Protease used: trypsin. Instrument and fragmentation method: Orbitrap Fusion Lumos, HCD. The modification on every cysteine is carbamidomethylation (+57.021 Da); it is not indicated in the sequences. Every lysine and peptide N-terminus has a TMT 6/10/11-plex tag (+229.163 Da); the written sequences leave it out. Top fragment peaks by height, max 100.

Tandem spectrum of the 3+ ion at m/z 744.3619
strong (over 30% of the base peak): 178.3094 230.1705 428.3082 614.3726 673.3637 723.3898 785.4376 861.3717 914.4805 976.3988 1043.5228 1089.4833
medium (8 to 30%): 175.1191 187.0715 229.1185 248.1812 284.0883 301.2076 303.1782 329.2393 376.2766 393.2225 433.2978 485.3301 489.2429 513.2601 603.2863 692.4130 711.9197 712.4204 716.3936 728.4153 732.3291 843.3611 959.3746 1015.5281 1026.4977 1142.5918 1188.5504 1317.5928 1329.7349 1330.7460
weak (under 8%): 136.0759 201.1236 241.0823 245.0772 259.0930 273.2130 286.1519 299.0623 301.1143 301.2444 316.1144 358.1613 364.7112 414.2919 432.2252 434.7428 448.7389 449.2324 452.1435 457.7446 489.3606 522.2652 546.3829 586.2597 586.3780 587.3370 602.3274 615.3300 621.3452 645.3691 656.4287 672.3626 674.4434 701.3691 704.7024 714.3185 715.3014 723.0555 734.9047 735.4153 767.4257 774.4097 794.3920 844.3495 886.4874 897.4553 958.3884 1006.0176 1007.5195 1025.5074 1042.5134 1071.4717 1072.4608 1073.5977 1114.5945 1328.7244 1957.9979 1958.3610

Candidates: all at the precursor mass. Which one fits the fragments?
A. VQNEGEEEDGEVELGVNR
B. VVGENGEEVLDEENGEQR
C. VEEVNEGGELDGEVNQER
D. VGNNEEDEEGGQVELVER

VVGENGEEVLDEENGEQR, candidate B.

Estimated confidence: secure
Peak identities: 175.12: y1, 187.07: internal GE, 201.12: internal EV-28, 229.12: internal EV, 230.17: intact tag, 241.08: internal EE-18, 245.08: internal DE, 259.09: internal EE, 286.15: y2-17, 301.11: internal GEN, 301.24: a1, 303.18: y2, 316.11: internal GEE, 329.24: b1, 358.16: internal EEV, 428.31: b2, 432.23: y3, 485.33: b3, 489.24: y4, 586.26: y5-17, 586.38: a4, 603.29: y5, 614.37: b4, 714.32: y6-18, 715.30: y6-17, 728.42: b5, 732.33: y6, 767.43: b6-18, 785.44: b6, 843.36: y7-18, 844.35: y7-17, 861.37: y7, 886.49: a7, 897.46: b7-17, 914.48: b7, 958.39: y8-18, 959.37: y8-17, 976.40: y8, 1015.53: a8, 1025.51: b8-18, 1026.50: b8-17, 1043.52: b8, 1071.47: y9-18, 1072.46: y9-17, 1089.48: y9, 1114.59: a9, 1142.59: b9, 1188.55: y10, 1317.59: y11